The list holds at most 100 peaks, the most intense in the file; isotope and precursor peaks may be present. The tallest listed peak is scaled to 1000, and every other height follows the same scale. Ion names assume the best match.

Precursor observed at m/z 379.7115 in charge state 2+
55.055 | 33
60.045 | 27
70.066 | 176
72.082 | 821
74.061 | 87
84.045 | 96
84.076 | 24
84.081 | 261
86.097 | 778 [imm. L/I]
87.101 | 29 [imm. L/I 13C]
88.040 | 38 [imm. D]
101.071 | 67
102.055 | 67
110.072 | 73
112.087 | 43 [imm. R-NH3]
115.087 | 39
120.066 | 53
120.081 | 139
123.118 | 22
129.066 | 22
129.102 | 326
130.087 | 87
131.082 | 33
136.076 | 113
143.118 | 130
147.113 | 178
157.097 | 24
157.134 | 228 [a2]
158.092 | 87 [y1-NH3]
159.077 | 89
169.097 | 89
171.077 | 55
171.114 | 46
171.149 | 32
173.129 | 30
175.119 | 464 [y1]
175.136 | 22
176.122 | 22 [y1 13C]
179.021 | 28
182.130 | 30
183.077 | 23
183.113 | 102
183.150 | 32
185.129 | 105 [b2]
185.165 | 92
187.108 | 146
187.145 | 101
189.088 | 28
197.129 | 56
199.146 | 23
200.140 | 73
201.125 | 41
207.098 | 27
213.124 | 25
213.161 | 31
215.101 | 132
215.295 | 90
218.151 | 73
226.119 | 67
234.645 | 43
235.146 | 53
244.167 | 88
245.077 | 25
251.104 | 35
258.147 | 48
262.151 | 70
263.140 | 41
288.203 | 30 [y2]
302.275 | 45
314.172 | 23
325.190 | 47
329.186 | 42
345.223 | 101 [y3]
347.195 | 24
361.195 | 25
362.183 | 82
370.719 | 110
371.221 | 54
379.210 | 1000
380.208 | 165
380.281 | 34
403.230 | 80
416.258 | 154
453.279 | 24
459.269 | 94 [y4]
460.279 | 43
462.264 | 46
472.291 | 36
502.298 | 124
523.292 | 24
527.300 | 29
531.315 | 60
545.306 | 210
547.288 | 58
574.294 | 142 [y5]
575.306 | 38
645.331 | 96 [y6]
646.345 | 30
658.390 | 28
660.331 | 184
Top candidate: LADNGLR - 0.98
PTMs: none; Molecular formula: C31H55N11O11; Theoretical neutral mass: 757.4083 Da; Intensity explained: 23%; Bonds covered: 6 of 6; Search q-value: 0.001; Stretches of unproven order: none

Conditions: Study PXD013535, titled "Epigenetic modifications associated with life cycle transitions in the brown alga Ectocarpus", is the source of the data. Source organism: Ectocarpus siliculosus. Experimental condition: strain: Ec32; material: histones from isolated nuclei; extract: acid-extracted histones, SDS-PAGE gel band, protease digest. Proteolysis was carried out with trypsin. Fragmentation was carried out by HCD, with Q Exactive HF-X as the instrument.